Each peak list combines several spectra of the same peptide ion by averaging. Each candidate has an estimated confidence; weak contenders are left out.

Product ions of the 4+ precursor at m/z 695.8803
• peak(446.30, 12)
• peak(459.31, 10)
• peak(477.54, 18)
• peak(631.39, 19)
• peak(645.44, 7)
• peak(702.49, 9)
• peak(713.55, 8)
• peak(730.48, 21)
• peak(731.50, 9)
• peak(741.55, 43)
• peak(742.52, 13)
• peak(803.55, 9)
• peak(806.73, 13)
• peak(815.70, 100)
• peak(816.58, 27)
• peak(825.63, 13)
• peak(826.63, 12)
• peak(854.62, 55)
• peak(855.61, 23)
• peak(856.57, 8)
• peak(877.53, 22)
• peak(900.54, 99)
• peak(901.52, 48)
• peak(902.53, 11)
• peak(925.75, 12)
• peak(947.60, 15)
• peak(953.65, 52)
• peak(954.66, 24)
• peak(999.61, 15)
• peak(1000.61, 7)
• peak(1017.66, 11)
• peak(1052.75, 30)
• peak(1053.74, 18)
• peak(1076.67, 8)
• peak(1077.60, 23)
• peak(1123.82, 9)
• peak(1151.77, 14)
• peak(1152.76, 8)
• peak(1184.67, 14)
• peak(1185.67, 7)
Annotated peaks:
815.70 y15++
900.54 y7
854.62 b8
953.65 b9
901.52 y7 isotope
741.55 b7
1052.75 b10
954.66 b9 isotope
855.61 b8 isotope
477.54 b9++
1053.74 b10 isotope
999.61 y8
1184.67 y10
1151.77 b11
742.52 b7 isotope
459.31 y3
803.55 y6
1123.82 a11
713.55 a7
1185.67 y10 isotope
645.44 y4
1000.61 y8 isotope
Peptide: RLLEATGIVVVPGSGFGQVPGTWHFR
Estimated probability: 90%
PTMs: none; Explained intensity: 71%; Cleavages seen: 11 of 25; Residues whose order the peaks leave open: R1-G7, P12-F16, G17-Q18, G21-T22, H24-R26

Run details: The biological source of the sample is Zea mays. How were the ions fragmented? By HCD. The fragment scans are low resolution (about ±0.5 m/z).